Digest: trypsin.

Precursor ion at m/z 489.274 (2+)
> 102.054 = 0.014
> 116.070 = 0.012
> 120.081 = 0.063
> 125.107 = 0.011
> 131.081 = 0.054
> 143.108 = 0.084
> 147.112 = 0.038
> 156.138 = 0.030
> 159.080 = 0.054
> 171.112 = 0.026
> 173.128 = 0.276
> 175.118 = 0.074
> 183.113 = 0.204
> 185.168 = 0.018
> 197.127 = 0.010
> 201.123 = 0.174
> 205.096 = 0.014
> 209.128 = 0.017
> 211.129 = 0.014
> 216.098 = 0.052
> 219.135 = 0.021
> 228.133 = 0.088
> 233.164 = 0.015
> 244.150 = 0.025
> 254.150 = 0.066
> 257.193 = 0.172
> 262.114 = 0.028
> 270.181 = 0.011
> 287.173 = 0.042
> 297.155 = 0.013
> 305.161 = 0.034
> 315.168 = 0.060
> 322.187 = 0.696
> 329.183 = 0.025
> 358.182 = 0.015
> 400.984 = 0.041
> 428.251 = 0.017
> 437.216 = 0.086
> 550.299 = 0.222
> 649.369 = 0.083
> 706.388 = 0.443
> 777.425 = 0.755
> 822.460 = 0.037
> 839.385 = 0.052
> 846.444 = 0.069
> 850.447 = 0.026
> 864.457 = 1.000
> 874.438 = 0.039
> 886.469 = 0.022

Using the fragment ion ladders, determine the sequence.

Converting the precursor at m/z 489.274 (2+) to neutral mass gives 976.533 Da.

y series | from C-terminus | start H2O + H+ (19.018):
y1 175.118: +156.100 = R
y2 322.187: +147.069 = F
y3 437.216: +115.029 = D
y4 550.299: +113.083 = L/I
y5 649.369: +99.070 = V
y6 706.388: +57.019 = G
y7 777.425: +71.037 = A
y8 864.457: +87.032 = S
What remains between the final y ion and the whole peptide (MH+)? 113.08 = L/I

With a proton (1.007) as the starting point, the b ladder from the N-terminus reads:
b2 201.123: +200.116 = a gap (could be L/I + S, or T + V, in either order)
b(n) 329.183: +128.060 = a gap (could be Q, or A + G, in either order)
b(n) 428.251: +99.068 = V

The matched peptide is ISAGVIDFR, calculated mass 976.534 Da. Telling L from I takes more than these masses.

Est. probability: 99%
Fragment ions:
175.12 y1
322.19 y2
437.22 y3
550.30 y4
649.37 y5
706.39 y6
777.43 y7
864.46 y8
201.12 b2
329.18 b4
428.25 b5
305.16 y2-NH3
846.44 y8-H2O
183.11 b2-H2O
254.15 b3-H2O
173.13 a2
216.10 internal SAG
228.13 internal AGV
270.18 internal GVI
315.17 internal SAGV
120.08 imm(F)